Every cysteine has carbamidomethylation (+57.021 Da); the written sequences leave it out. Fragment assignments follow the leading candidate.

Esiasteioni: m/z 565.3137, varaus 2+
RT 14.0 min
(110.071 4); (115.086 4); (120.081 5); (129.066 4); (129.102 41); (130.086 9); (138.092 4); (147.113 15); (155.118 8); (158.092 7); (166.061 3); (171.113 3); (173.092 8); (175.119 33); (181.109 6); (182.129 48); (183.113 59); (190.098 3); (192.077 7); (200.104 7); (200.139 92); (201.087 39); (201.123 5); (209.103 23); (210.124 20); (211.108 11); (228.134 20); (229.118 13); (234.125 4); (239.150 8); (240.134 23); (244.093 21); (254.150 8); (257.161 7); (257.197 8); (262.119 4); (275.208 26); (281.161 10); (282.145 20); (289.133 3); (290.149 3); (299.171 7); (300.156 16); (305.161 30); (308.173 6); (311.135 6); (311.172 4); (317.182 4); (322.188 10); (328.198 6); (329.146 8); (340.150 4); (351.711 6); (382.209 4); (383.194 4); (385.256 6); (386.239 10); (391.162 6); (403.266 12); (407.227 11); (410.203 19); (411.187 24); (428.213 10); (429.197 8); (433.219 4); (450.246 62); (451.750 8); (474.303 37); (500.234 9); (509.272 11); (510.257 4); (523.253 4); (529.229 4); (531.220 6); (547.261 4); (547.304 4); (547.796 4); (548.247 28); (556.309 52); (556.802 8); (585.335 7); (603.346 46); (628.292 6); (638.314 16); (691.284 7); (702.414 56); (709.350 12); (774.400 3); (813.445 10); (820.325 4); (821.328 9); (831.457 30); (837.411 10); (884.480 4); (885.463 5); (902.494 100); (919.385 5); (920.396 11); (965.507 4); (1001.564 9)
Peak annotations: y1+ (147.113), y2+ (275.208), y3+ (403.266), y4+ (474.303), y5+ (603.346), y6+ (702.414), y6++ (351.711), y7+ (831.457), y8+ (902.494), y8++ (451.750), y9+ (1001.564), b2+ (228.134), b3+ (299.171), b4+ (428.213), y1-H2O+ (129.102), y1-NH3+ (130.086), y2-H2O+ (257.197), y3-H2O+ (385.256), y3-NH3+ (386.239), y5-H2O+ (585.335), y7-H2O+ (813.445), y7-H2O++ (407.227), y8-H2O+ (884.480), y8-NH3+ (885.463), b2-H2O+ (210.124), b2-NH3+ (211.108), b3-H2O+ (281.161), b3-NH3+ (282.145), b4-H2O+ (410.203), b4-NH3+ (411.187), b5-H2O+ (509.272), b5-NH3+ (510.257), b6-H2O+ (638.314), b7-H2O+ (709.350), b8-H2O+ (837.411), b9-H2O+ (965.507), a2+ (200.139), parent-H2O++ (556.309), parent-NH3++ (556.802), int(VA) (171.113), int(AE-CO) (173.092), int(AQ) (200.104), int(AE) (201.087), int(EV-CO) (201.123), int(EV) (229.118), int(QK) (257.161), int(VAE) (300.156), int(EAQ-H2O) (311.135), int(AQK) (328.198), int(EAQ) (329.146), int(AEVE) (429.197)
Top candidate: QVAEVEAQKK
Estimated probability: 99%
Competing matches: none
PTMs: none; Chemical formula: C48H84N14O17; Calculated monoisotopic mass: 1128.6139 Da; Matched intensity: 63%; Bonds covered: 9 of 9; From protein: Golgin subfamily A member 4 (GOLGA4, Q13439); Protein positions: 841-850; Neutral mass: 1128.613 Da

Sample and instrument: Organism of origin: Homo sapiens. The sample: clinical group: histologically normal; time: adult; material: testis; extract: basic reversed-phase peptide fractionation; method: basic reversed-phase fractionation, LTQ Orbitrap Elite; fraction: 10. Enzyme used for proteolysis: trypsin. The spectra were recorded with HCD fragmentation.